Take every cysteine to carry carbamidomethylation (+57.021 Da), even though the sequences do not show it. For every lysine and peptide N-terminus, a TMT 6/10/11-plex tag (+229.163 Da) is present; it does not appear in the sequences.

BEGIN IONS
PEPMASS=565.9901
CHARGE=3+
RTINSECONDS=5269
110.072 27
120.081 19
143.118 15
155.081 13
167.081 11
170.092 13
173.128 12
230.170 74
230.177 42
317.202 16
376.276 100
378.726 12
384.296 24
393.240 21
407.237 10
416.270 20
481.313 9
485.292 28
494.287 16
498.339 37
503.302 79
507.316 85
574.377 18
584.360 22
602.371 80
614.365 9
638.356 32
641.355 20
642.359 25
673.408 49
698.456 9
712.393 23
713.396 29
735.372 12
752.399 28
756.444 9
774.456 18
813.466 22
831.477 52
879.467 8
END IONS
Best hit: SVSVATGLNMMK (99%)
Elemental formula: C67[13C]8H132N16[15N]2O21S2
Calculated mass: 1694.9465 Da
Matched intensity: 65%
Bond coverage: 11 of 11
Observed mass: 1694.948 Da
Matched peaks:
376.28	y1
507.32	y2
638.36	y3
752.40	y4
317.20	b1
416.27	b2
503.30	b3
602.37	b4
673.41	b5
774.46	b6
831.48	b7
735.37	y4-NH3
485.29	b3-H2O
584.36	b4-H2O
756.44	b6-H2O
813.47	b7-H2O
574.38	a4
230.17	cleaved tag

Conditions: Species sampled: Homo sapiens. Recorded for this sample: run type: fraction series; material: cells; fraction: 7. Enzymatic digestion was performed using trypsin. Setup: Q Exactive HF, HCD.